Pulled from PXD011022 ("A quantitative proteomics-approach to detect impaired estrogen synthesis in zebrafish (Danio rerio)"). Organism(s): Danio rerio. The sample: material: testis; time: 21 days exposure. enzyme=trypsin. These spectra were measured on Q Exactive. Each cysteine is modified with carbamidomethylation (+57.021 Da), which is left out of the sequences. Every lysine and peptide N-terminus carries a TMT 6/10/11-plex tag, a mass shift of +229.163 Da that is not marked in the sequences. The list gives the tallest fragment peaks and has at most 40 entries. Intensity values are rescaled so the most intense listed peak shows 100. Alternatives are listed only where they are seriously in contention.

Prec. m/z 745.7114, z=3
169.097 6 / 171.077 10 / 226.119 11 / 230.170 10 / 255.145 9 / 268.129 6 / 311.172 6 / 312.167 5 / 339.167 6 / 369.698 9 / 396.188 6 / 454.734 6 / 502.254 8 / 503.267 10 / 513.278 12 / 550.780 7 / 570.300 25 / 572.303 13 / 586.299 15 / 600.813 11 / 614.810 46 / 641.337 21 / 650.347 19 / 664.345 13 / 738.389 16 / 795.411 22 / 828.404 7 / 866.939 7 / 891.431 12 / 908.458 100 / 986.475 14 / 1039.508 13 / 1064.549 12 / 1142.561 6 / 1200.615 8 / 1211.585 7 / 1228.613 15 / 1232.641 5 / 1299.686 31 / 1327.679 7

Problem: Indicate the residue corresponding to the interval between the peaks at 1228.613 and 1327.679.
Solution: Observed 99.066, residue mass 99.068, matched to valine (V).

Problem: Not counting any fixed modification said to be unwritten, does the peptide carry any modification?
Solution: Yes, the peptide carries oxidation on P13.

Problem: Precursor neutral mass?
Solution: 2234.112 Da = 3 × (m/z − 1.00728).

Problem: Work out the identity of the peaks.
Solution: 513.278 y5; 570.300 y6; 641.337 y7; 738.389 y8; 369.698 y8++; 795.411 y9; 908.458 y10; 454.734 y10++; 1064.549 y12; 1232.641 y14; 866.939 y19++; 503.267 b3; 502.254 b8++; 550.780 b9++; 586.299 b10++; 1228.613 b11; 614.810 b11++; 1327.679 b12; 664.345 b12++; 255.145 y2-NH3; 312.167 y3-NH3; 891.431 y10-NH3; 828.404 b6-NH3; 986.475 b8-NH3; 1211.585 b11-NH3; 1200.615 a11; 1299.686 a12; 169.097 int PA; 171.077 int P[Oxidation]G; 226.119 int GPA; 268.129 int P[Oxidation]GP; 339.167 int P[Oxidation]GPA; 396.188 int P[Oxidation]GPAG; 230.170 whole tag

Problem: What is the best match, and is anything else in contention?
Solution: TGDRGETGPAGVP[Oxidation]GPAGPSGPR - 90%

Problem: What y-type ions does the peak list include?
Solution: y5, y6, y7, y8, y9, y10, y12, y14 and y19.

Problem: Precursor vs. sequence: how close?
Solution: Against the calculated m/z of 745.7154, the error is -5.3 ppm.